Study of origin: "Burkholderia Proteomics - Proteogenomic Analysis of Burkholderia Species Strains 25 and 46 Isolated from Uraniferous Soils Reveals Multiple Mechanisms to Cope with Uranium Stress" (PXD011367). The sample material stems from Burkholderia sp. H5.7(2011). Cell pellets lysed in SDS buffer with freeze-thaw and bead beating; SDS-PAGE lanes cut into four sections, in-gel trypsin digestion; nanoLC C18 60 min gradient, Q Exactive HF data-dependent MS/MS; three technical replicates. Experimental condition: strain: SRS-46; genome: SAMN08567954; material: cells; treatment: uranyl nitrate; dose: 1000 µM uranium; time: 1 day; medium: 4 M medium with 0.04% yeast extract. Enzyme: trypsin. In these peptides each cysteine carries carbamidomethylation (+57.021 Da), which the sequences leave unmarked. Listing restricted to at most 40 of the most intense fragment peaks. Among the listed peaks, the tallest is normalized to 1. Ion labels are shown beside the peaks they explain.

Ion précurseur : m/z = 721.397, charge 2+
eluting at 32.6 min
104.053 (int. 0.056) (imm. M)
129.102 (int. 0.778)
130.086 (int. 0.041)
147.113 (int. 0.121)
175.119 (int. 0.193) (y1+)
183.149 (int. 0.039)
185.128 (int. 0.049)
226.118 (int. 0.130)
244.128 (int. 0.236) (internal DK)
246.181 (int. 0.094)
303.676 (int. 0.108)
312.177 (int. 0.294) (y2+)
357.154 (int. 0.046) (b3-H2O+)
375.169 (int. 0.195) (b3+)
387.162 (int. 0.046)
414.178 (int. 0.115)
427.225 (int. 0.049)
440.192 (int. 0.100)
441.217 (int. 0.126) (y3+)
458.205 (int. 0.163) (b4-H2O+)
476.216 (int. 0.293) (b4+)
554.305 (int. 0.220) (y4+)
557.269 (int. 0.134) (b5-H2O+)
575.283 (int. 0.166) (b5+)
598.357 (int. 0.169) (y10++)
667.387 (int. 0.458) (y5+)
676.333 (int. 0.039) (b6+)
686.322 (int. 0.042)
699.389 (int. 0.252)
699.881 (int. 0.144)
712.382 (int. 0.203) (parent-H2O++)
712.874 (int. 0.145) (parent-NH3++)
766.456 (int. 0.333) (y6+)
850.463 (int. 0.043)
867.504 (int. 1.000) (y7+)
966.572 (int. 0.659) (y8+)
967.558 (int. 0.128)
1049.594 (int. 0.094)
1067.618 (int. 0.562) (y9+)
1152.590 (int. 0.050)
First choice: MDKTVTVLIEHR (confidence 99%)
PTMs: none
Elemental formula: C62H108N18O19S
Monoisotopic mass: 1440.7759 Da
Cleavages seen: 10 of 11
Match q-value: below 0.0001
Source protein: Small ribosomal subunit protein uS17 (rpsQ, A0A2S8IPS7)
Neutral mass: 1440.779 Da